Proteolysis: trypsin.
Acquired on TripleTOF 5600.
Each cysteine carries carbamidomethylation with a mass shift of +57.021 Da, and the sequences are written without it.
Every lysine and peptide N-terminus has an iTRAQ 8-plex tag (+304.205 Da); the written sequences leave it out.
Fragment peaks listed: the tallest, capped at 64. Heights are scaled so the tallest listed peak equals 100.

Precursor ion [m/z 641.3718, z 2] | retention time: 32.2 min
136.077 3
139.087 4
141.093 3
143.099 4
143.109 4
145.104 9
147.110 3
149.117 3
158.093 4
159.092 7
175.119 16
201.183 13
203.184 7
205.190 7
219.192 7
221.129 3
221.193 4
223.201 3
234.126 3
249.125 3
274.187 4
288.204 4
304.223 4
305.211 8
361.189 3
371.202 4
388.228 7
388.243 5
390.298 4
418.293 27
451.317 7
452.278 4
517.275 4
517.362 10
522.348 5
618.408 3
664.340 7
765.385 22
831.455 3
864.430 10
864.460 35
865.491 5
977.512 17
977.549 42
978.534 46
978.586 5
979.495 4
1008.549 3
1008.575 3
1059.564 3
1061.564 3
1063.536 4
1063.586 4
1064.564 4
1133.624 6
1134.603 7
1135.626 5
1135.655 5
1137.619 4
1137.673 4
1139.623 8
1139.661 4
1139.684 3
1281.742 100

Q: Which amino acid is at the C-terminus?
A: Arginine (R).

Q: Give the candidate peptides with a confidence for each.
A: LVTFENVR, 99%

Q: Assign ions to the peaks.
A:
1281.742: precursor+
864.460: y7+
418.293: b1+
765.385: y6+
175.119: y1+
517.362: b2+
305.211: intact tag
388.228: y3+
664.340: y5+
371.202: y3-NH3+
158.093: y1-NH3+
390.298: a1+
517.275: y4+
274.187: y2+
618.408: b3+
1008.575: b6+

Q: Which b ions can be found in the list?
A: b1, b2, b3 and b6.

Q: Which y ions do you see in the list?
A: y1, y2, y3, y4, y5, y6 and y7.